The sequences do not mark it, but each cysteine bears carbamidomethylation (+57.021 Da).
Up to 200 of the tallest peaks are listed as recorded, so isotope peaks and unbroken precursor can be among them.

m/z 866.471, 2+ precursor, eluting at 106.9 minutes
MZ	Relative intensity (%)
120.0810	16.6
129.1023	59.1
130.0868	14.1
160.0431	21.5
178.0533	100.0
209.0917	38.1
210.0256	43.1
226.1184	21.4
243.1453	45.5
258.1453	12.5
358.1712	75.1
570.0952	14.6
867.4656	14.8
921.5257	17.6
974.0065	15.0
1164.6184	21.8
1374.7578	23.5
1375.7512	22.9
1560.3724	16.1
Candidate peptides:
1) NKDPLNETVVALYQK, probability 0.90
Molecular formula: C77H126N20O25
Calculated monoisotopic mass: 1730.9203 Da
Share of listed intensity explained: 53%
Bonds covered: 4 of 14
Source protein: Myosin-6 (MYH6, P13533)
Location: 598-612
Observed mass: 1730.927 Da
Residues the ladder does not order: N1-K2, P4-L5, N6-E7, T8-K15
Ions assigned:
| m/z | ion |
|---|---|
| 129.1023 | y1-H2O |
| 130.0868 | y1-NH3 |
| 226.1184 | b2-NH3 |
| 243.1453 | b2 |
| 258.1453 | y2-NH3 |
| 358.1712 | b3 |
| 921.5257 | y8 |
| 1164.6184 | y10 |
| 1374.7578 | y12 |
| 1375.7512 | y12 isotope |

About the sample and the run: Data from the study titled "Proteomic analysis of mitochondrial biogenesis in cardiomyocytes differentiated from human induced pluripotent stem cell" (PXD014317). Species in the dataset: Homo sapiens and Mus musculus. Sample conditions: material: iPSC-derived cardiomyocytes; time: day 39 of differentiation; extract: mitochondria-enriched protein extract. Enzyme: trypsin. For these measurements the instrument was Q Exactive.